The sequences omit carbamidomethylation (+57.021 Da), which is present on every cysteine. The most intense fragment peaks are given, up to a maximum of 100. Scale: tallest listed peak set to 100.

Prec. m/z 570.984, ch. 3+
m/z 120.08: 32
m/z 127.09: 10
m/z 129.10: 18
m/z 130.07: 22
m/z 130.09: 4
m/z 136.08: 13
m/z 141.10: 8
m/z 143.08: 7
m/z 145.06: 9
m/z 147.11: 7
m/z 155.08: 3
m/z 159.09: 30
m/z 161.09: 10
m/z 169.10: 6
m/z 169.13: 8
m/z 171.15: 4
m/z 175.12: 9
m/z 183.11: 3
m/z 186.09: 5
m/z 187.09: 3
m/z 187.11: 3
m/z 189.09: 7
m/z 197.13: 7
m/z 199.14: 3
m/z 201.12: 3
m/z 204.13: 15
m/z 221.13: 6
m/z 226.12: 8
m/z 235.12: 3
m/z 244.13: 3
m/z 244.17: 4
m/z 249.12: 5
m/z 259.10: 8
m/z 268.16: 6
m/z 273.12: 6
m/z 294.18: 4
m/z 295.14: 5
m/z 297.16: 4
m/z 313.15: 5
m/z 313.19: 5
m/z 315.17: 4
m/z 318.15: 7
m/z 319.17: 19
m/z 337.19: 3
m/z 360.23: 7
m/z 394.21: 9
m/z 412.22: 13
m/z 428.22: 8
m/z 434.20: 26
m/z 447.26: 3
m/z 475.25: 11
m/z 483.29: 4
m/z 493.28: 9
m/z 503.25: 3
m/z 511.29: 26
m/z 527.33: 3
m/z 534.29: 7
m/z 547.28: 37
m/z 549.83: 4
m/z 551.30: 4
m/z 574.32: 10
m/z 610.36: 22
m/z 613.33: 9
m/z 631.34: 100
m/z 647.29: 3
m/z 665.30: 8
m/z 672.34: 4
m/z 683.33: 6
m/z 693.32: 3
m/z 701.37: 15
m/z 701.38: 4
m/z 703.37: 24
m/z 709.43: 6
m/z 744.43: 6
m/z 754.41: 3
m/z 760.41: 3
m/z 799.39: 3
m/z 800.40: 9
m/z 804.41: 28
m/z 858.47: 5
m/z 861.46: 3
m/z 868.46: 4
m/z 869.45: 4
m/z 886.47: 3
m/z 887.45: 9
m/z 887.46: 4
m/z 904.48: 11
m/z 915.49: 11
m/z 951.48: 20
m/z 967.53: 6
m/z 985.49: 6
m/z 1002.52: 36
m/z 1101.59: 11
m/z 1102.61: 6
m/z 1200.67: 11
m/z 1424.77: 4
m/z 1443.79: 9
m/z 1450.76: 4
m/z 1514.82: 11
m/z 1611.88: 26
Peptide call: VPAGSVVVSGNLPSKDGK
Match probability: 99%
Other candidates: n/a
Chemical formula: C74H127N21O25
Intensity explained: 49%
Bonds covered: 15 of 17
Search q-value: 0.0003
Protein match: 2,3,4,5-tetrahydropyridine-2,6-dicarboxylate N-succinyltransferase (dapD, A0ABD0BWF1)
Taxon: Enterobacter cloacae
Neutral mass: 1709.930 Da
Fragment matches:
147.11,y1
204.13,y2
447.26,y4
534.29,y5
631.34,y6
744.43,y7
858.47,y8
915.49,y9
1002.52,y10
1101.59,y11
551.30,y11++
1200.67,y12
1443.79,y15
1514.82,y16
1611.88,y17
197.13,b2
268.16,b3
412.22,b5
511.29,b6
610.36,b7
709.43,b8
967.53,b11
754.41,b16++
129.10,y1-H2O
130.09,y1-NH3
187.11,y2-NH3
613.33,y6-H2O
985.49,y10-NH3
394.21,b5-H2O
493.28,b6-H2O
169.13,a2
483.29,a6
141.10,internal PA-CO
145.06,internal GS
169.10,internal PA
171.15,internal VV-CO
199.14,internal VV
226.12,internal PAG
244.13,internal KD
259.10,internal SGN
313.15,internal PAGS
313.19,internal PSK
315.17,internal AGSV
428.22,internal PSKD

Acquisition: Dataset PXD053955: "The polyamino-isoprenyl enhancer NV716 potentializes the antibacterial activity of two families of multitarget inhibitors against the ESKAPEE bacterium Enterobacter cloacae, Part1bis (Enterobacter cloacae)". The sample was sourced from Enterobacter cloacae. Sample conditions: strain: ATCC 23355; material: cell lysate; extract: streptavidin enrichment of click-labelled proteins. Digestion was done with trypsin. Note that the instrument was Q Exactive Plus. The peak lists were processed by MaxQuant, which moves fragments of known charge to their 1+ m/z.